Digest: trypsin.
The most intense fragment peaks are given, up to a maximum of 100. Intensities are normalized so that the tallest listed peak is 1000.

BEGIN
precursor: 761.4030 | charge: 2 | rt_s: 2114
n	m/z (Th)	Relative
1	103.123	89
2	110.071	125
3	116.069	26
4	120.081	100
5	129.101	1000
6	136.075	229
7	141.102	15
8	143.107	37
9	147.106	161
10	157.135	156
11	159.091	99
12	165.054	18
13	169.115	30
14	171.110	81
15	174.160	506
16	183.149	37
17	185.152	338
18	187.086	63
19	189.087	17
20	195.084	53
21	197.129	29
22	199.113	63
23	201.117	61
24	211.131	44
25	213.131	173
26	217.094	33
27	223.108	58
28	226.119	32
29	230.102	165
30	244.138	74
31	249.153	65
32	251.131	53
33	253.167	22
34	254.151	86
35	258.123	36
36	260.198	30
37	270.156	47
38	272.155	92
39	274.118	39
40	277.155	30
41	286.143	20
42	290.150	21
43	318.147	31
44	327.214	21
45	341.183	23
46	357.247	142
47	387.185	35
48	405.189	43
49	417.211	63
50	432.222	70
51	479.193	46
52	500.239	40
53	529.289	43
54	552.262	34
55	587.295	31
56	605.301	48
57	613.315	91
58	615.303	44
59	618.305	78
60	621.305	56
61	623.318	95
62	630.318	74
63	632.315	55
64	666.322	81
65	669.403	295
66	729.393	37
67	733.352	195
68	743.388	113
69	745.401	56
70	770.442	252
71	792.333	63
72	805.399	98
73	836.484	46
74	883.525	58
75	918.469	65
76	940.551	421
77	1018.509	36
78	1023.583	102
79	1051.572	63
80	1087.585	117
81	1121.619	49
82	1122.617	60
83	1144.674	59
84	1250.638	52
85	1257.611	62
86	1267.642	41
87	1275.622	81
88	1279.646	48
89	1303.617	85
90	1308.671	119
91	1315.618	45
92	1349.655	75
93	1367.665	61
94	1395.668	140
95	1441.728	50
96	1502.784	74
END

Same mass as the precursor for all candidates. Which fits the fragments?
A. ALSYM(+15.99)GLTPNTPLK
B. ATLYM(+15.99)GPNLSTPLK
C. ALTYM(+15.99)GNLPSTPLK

A, that is, ALSYM(+15.99)GLTPNTPLK. A count of matched b and y ions gives 9 for A, 2 for B and 2 for C.

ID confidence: 99%
What each peak is: 129.101 (y1-H2O), 136.075 (imm. Y), 157.135 (a2), 254.151 (b3-H2O), 260.198 (y2), 272.155 (b3), 318.147 (internal-M(+15.99)GL), 357.247 (y3), 417.211 (b4-H2O), 669.403 (y6), 770.442 (y7), 883.525 (y8), 940.551 (y9), 1023.583 (y10-CH4SO), 1087.585 (y10), 1250.638 (y11)